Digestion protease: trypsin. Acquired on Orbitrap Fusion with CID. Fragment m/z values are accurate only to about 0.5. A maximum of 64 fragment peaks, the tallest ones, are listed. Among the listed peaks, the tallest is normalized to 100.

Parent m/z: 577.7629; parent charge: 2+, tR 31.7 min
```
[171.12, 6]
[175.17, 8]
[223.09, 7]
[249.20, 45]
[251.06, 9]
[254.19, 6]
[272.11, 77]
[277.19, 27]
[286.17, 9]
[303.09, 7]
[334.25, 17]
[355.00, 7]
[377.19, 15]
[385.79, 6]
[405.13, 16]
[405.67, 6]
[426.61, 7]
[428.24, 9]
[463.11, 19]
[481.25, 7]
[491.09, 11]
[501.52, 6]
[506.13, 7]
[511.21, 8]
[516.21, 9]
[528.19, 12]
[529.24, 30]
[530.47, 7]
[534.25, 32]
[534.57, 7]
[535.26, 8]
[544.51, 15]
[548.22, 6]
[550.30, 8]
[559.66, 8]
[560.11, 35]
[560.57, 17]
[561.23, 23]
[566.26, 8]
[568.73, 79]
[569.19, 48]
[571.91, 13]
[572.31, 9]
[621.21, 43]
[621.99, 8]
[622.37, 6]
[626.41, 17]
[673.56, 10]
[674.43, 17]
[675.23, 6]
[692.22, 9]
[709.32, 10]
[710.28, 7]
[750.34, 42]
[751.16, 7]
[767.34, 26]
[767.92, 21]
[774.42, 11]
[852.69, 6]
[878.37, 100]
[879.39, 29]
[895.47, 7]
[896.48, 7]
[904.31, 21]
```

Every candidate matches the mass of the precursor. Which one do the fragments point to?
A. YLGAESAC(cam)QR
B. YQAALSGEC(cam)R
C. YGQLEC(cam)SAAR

Answer: A
Totals of matched b and y ions: 12 for A, 1 for B and 2 for C.

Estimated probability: 99%
Peaks accounted for: 175.17: y1 | 303.09: y2 | 463.11: y3 | 621.21: y5 | 750.34: y6 | 878.37: y8 | 277.19: b2 | 334.25: b3 | 405.13: b4 | 692.22: b7 | 286.17: y2-NH3 | 249.20: a2 | 377.19: a4 | 516.21: b5-H2O or y4-H2O | 534.25: y4 or b5 | 568.73: precursor-H2O^2 | 751.16: y6 M+1 | 879.39: y8 M+1